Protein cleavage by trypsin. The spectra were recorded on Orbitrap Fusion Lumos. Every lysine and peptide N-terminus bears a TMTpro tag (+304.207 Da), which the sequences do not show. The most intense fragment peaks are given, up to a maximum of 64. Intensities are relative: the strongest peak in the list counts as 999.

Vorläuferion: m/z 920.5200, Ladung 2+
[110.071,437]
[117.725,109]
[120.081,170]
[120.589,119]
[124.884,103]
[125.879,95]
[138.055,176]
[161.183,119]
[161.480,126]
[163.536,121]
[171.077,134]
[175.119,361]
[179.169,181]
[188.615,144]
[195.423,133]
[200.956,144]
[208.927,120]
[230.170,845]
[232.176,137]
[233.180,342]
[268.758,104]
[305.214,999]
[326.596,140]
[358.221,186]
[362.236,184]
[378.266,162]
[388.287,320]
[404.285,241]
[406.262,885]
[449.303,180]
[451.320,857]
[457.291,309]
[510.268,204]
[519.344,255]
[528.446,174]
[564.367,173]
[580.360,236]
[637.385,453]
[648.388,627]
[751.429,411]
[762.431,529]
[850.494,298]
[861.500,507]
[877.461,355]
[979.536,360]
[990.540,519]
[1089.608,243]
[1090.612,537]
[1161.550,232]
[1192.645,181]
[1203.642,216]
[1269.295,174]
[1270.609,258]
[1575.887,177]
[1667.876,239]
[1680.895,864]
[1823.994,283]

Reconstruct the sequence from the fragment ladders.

The neutral mass is 1839.025 Da for the 2+ precursor at m/z 920.5200.

For the y series, read from the C-terminus and start from water plus a proton (19.018):
y1 451.320: +432.302 = K(+304.21)
y2 580.360: +129.040 = E
y3 637.385: +57.025 = G
y4 751.429: +114.044 = N
y5 850.494: +99.065 = V
y6 979.536: +129.042 = E
y8 1192.645: +213.109 = tentatively G + R, or N + V, order unknown
Subtracting the last y ion from MH+: 647.39 = residues left unassigned

Start at 1.007 (a proton) and follow the b series from the N-terminus:
b1 406.262: +405.255 = T with the terminal +304.21
b2 519.344: +113.082 = L/I
b3 648.388: +129.044 = E
b4 762.431: +114.043 = N
b5 861.500: +99.069 = V
b6 990.540: +129.040 = E
b7 1089.608: +99.068 = V
b8 1203.642: +114.034 = N
Spacing between the final b ion and MH+ minus water: 618.38 = tentatively K(+304.21) + W, order unknown

Sequence matched: TLENVEVNGEK (theoretical mass 1839.023 Da). The masses do not tell L from I, so that choice is not read from the ladders.

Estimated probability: 99%
Assigned peaks: 305.214 -> whole tag; 378.266 -> a1; 406.262 -> b1; 451.320 -> y1; 519.344 -> b2; 580.360 -> y2; 637.385 -> y3; 648.388 -> b3; 751.429 -> y4; 762.431 -> b4; 850.494 -> y5; 861.500 -> b5; 979.536 -> y6; 990.540 -> b6; 1089.608 -> b7; 1192.645 -> y8; 1203.642 -> b8